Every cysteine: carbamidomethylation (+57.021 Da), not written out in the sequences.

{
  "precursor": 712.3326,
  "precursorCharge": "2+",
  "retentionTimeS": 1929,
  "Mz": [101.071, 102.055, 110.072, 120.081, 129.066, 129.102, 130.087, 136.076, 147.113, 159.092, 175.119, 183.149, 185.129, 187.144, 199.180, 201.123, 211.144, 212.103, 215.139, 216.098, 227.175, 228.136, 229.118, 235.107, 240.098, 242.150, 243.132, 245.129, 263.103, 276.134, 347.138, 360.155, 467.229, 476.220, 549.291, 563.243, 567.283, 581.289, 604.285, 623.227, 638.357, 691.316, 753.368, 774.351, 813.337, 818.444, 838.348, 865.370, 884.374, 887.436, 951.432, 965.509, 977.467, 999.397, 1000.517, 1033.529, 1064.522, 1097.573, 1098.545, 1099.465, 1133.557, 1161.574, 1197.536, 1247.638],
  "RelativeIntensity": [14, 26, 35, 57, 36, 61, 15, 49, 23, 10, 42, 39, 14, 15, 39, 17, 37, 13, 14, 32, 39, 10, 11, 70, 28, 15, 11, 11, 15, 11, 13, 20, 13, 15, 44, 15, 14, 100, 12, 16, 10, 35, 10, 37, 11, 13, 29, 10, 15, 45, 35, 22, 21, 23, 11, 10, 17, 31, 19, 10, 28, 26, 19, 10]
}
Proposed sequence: DFPLLM[Oxidation]SHYER
ID confidence: strong, 90%
Mods: oxidation on M6
Mass error: -6.7 ppm
Observed mass: 1422.651 Da
Order not shown by the fragments: D1-F2, Y9-E10
Identified fragments:
- immonium E, 102.06
- immonium H, 110.07
- immonium F, 120.08
- immonium Y, 136.08
- y1, 175.12
- a2, 235.11
- b2, 263.10
- b3, 360.16
- y3, 467.23
- y7++, 476.22
- y9-CH4SO++, 549.29
- y9++, 581.29
- y4, 604.29
- y5, 691.32
- y6-CH4SO, 774.35
- y6, 838.35
- y7-CH4SO, 887.44
- y7, 951.43
- y8-CH4SO, 1000.52
- y8, 1064.52
- y9-CH4SO, 1097.57
- y9, 1161.57

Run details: The sample is from Pocillopora acuta. Conditions of this sample: material: whole larvae (pool of 10); time: stage 4 settler. Proteolysis was carried out with trypsin. Data were collected with HCD fragmentation on Q Exactive HF.